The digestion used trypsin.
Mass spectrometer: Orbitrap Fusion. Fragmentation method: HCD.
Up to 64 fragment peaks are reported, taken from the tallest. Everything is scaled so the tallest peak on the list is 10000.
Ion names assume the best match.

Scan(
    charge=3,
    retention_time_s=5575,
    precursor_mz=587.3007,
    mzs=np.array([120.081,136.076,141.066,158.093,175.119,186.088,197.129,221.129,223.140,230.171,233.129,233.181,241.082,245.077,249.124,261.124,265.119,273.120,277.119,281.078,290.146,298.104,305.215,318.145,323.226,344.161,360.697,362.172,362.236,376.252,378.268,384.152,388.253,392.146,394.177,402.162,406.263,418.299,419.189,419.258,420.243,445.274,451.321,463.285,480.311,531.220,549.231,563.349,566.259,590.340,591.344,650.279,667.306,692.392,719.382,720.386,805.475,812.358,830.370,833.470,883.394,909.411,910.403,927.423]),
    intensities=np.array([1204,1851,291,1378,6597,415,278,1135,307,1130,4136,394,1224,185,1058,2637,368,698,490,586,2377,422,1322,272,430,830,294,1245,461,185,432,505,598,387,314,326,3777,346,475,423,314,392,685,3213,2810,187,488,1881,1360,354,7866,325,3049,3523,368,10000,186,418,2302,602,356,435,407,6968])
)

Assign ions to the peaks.
* 175.12 = y(1)
* 290.15 = y(2)
* 419.19 = y(3)
* 566.26 = y(4)
* 667.31 = y(5)
* 830.37 = y(6)
* 927.42 = y(7)
* 406.26 = b(1)
* 463.29 = b(2)
* 591.34 = b(3)
* 720.39 = b(4)
* 833.47 = b(5)
* 158.09 = y(1)-NH3
* 273.12 = y(2)-NH3
* 402.16 = y(3)-NH3
* 549.23 = y(4)-NH3
* 650.28 = y(5)-NH3
* 812.36 = y(6)-H2O
* 909.41 = y(7)-H2O
* 910.40 = y(7)-NH3
* 445.27 = b(2)-H2O
* 378.27 = a(1)
* 563.35 = a(3)
* 692.39 = a(4)
* 805.48 = a(5)
* 186.09 = int. GQ
* 221.13 = int. TF-CO
* 233.13 = int. PY-CO
* 245.08 = int. ED
* 249.12 = int. TF
* 261.12 = int. PY
* 265.12 = int. YT
* 277.12 = int. FE
* 344.16 = int. PYT-H2O
* 362.17 = int. PYT
* 392.15 = int. FED
* 120.08 = immonium F
* 136.08 = immonium Y
* 305.22 = cleaved tag

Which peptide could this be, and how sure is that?
[+304.2071]-TGQEIPYTFEDR, 0.99

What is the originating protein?
Serine hydroxymethyltransferase (Shmt2, A6HQW0), residues 303 to 314.

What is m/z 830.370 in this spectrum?
m/z 830.370, ion y(6), the last 6 residues (YTFEDR), charge 1+.

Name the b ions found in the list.
b1, b2, b3, b4 and b5.

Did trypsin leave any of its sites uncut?
Missed sites: 0.